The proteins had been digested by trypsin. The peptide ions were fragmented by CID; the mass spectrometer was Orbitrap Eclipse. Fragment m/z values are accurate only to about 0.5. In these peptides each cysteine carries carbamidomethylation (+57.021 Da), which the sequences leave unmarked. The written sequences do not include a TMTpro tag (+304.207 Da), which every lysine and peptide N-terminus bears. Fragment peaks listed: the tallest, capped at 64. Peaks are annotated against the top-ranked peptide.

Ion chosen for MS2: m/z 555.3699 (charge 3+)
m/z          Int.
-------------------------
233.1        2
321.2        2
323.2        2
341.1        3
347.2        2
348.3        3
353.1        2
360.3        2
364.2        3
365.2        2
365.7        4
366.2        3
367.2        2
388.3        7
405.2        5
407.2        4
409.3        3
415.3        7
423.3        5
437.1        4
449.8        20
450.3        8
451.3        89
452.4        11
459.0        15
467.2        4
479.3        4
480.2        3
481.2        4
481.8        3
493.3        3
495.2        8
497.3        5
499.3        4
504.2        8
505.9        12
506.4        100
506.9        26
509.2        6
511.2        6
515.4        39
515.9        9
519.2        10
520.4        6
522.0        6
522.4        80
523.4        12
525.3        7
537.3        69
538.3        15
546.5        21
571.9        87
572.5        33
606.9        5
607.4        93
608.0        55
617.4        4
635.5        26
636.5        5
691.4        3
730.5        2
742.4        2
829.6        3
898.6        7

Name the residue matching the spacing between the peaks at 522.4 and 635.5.
The interval measures 113.1 and matches leucine or isoleucine (L/I), residue mass 113.1.

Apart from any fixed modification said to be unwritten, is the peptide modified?
No, there is none to report.

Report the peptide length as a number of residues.
10 residues in total.

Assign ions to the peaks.
y1 +K = 451.3, y2 +A = 522.4, y3 +L = 635.5, b5 = 829.6, b7++ +SL = 515.4, b8++ +L = 571.9, b9++ +A = 607.4, b6-H2O++ = 449.8, b7-H2O++ = 506.4, b6++ or y6-H2O++ = 459.0, y1 iso1 = 452.4, y2 iso1 = 523.4, y3 iso1 = 636.5

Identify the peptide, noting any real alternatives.
VNLVVSLLAK - secure